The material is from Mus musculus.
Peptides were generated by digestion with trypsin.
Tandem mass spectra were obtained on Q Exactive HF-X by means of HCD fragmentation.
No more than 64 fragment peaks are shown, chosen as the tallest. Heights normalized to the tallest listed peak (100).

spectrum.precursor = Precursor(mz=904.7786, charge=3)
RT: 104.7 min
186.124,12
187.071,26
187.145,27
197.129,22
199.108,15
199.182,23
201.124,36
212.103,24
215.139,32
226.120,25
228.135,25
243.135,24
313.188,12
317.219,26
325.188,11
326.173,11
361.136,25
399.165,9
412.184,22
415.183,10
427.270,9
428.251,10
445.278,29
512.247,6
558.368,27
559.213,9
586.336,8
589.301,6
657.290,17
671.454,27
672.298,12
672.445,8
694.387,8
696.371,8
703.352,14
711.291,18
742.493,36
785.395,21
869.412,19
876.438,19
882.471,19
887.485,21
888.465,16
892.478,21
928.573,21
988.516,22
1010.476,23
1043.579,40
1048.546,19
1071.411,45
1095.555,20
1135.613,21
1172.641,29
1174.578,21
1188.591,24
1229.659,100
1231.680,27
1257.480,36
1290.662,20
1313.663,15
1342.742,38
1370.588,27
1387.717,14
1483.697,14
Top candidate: SSGEPAQDSPDWLIGEDWALLQAVK
Estimated confidence: 99%
Error: +2.2 ppm; Backbone bonds with an ion: 14 of 24; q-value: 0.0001; Species: Mus musculus; Observed mass: 2711.314 Da
Fragment matches:
1229.659 → y11
1071.411 → b11
1043.579 → y9
1342.742 → y12
742.493 → y7
1257.480 → b12
445.278 → y4
1172.641 → y10
671.454 → y6
558.368 → y5
1370.588 → b13
317.219 → y3
361.136 → b4
412.184 → PAQD internal
928.573 → y8
657.290 → b7
1483.697 → b14
313.188 → LQA internal
428.251 → y4-NH3
415.183 → IGED internal
399.165 → PDW internal
427.270 → y4-H2O